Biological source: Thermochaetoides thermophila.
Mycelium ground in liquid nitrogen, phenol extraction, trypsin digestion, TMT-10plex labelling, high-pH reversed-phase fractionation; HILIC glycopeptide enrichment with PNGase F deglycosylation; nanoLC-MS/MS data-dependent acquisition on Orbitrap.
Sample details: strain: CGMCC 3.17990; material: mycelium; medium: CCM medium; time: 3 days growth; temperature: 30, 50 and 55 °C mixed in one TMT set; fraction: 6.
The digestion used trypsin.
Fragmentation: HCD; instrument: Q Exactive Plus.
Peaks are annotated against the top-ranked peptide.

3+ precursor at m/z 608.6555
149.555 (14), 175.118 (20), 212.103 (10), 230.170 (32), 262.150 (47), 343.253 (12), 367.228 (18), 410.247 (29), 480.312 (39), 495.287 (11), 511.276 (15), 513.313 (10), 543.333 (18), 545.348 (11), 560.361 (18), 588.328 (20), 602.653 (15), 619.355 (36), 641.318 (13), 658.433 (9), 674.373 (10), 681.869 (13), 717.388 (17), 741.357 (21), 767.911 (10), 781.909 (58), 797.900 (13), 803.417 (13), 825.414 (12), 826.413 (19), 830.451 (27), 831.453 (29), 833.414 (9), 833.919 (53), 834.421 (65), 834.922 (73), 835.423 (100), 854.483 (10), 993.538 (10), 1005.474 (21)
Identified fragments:
175.118	y1 +R
262.150	y2 +S
410.247	y5++ +K(tmt)AE
511.276	y7++ +SD
641.318	y9++ +ME
741.357	y11++ +AE
343.253	b1 +(tmt)-L
543.333	b3 +AE
674.373	b4 +M
803.417	b5 +E
1005.474	b7 +SD
681.869	b8++ +K(tmt)
717.388	b9++ +A
781.909	b10++ +E
602.653	prec-H2O+++
230.170	cleaved tag
Best hit: (tmt)-LAEMESDK(tmt)AESR (99%)
PTMs: a TMT 6/10/11-plex tag on the N-terminus and a TMT 6/10/11-plex tag on K8
Matched intensity: 36%
From protein: ABC transporter domain-containing protein (CTHT_0041040, G0SA53)
Position in protein: 333-344
Residues the ladder does not order: A2-E3, S6-D7